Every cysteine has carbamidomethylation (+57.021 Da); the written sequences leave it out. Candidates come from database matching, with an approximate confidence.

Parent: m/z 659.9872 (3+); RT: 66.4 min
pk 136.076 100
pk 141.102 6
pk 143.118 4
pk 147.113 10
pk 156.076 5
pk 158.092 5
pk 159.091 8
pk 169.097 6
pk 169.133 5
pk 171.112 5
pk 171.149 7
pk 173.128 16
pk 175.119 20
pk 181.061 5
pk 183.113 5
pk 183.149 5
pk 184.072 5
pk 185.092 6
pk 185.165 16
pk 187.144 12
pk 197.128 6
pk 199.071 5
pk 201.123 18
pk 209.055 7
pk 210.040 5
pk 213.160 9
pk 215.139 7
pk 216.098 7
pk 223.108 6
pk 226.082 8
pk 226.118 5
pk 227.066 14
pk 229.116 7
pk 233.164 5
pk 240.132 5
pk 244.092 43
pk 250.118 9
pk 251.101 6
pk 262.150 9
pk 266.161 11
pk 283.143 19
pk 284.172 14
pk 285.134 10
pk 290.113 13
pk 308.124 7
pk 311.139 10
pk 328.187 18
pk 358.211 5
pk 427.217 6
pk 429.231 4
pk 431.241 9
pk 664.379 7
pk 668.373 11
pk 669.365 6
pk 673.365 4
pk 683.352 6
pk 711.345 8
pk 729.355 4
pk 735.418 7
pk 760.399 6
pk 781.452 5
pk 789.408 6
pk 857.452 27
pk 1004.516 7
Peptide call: DQIGSYFYFPSLEFHK (99%)
Modifications: none
Chemical formula: C96H128N20O26
Mass error: +4.5 ppm
Bond coverage: 8 of 15
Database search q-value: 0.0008
Measured neutral mass: 1976.940 Da
Residues whose order the peaks leave open: D1-Q2, I3-Y8, L12-E13
Explained peaks: Y immonium at 136.076 | internal-IG-28 at 143.118 | y1 at 147.113 | internal-IG at 171.112 | internal-SL-28 at 173.128 | internal-SL-18 at 183.113 | internal-PS at 185.092 | internal-SL at 201.123 | a2 at 216.098 | internal-SY-28 at 223.108 | b2-18 at 226.082 | b2-17 at 227.066 | b2 at 244.092 | internal-SY at 251.101 | y2-18 at 266.161 | internal-YF-28 at 283.143 | y2 at 284.172 | internal-FH at 285.134 | internal-GSY-18 at 290.113 | internal-GSY at 308.124 | internal-YF at 311.139 | internal-PSLE at 427.217 | y7^2+ at 429.231 | y3 at 431.241 | y5 at 673.365 | internal-PSLEFH at 711.345 | y6 at 760.399 | y7 at 857.452 | y8 at 1004.516

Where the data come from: The proteins had been digested by trypsin. Fragmentation mode: HCD.